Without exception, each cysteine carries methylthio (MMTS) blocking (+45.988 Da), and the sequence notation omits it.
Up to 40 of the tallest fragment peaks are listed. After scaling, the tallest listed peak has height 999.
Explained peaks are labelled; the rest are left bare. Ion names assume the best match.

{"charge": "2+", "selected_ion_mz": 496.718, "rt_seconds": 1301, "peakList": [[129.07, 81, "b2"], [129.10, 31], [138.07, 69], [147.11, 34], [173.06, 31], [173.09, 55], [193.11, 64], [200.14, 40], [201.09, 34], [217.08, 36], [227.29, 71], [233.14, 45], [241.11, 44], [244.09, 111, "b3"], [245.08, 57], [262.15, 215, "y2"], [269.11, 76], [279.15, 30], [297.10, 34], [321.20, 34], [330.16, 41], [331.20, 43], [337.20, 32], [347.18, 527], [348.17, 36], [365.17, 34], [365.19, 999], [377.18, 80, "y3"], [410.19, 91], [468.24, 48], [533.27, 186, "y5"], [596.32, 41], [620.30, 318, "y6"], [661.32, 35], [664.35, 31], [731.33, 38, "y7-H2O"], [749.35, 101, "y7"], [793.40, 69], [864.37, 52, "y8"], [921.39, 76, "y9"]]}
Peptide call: AGDESGVDSR
Confidence in the match: confident
Runners-up: none
Modifications: none; Elemental formula: C37H61N13O19; Calculated monoisotopic mass: 991.4207 Da; Bonds covered: 7 of 9; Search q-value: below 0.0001; Residues whose order the peaks leave open: G6-V7, S9-R10

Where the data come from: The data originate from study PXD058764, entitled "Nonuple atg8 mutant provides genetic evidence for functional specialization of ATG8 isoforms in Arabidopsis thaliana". The material is from Arabidopsis thaliana. Recorded for this sample: strain: Col-0; material: seedlings, 7-day-old; extract: streptavidin pull-down of biotinylated proteins, on-bead trypsin digest. Digestion protease: trypsin. Instrument used: Orbitrap Exploris 480. Fragmentation used: HCD.